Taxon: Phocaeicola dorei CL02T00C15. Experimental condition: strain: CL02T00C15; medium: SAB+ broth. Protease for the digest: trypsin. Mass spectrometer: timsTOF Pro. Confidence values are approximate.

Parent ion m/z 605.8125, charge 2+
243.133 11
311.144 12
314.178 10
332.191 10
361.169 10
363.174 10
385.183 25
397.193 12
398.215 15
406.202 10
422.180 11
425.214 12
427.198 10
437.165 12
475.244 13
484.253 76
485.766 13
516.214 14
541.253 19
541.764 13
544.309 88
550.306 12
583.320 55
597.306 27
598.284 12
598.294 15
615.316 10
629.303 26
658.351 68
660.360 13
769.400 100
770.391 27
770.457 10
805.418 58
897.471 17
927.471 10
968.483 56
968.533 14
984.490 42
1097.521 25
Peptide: LEYFNPGGSVK (99%)
Modified residues: none; Molecular formula: C56H83N13O17; Matched intensity: 32%; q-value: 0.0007; Taxon: Phocaeicola dorei; Observed mass: 1209.610 Da
Fragment ions: y6 544.309, y7 +N 658.351, y8 +F 805.418, y9 +Y 968.483, y10 +E 1097.521, b2 +LE 243.133, b3 +Y 406.202